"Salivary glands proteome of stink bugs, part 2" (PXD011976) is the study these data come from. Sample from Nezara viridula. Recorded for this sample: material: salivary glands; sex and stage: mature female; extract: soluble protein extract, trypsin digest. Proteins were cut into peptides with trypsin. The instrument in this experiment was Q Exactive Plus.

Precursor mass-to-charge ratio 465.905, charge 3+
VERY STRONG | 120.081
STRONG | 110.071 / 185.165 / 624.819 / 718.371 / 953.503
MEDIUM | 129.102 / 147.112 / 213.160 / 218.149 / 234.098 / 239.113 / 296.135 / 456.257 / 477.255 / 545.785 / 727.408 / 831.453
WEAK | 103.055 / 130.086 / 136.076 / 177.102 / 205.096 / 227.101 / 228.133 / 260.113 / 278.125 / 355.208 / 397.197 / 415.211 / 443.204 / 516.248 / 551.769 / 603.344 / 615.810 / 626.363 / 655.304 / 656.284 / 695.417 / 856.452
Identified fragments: 147.112: y(1) +K, 218.149: y(2) +A, 355.208: y(3) +H, 456.257: y(4) +T, 626.363: y(6) +GL, 727.408: y(7) +T, 856.452: y(8) +E, 953.503: y(9) +P, 477.255: y(9) 2+, 545.785: y(10) 2+ +H, 624.819: y(12) 2+ +GT, 205.096: b(2) +FG, 443.204: b(4) +TH, 129.102: y(1)-H2O, 130.086: y(1)-NH3, 615.810: y(12)-H2O 2+, 177.102: a(2), 415.211: a(4), 227.101: int(PE), 239.113: int(TH), 278.125: int(GTH-H2O), 296.135: int(GTH), 110.071: Imm-H, 120.081: Imm-F
Hits:
  FGTHPETGLTHAK | 0.99
Modified residues: none | Chemical formula: C62H94N18O19 | Calculated monoisotopic mass: 1394.6943 Da | Matched intensity: 74% | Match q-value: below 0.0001 | Protein match: Na(+)/K(+)-exchanging ATPase (NEZAVI_LOCUS4218, A0A9P0H178) | Precursor neutral mass: 1394.693 Da | Stretches of unproven order: G8-L9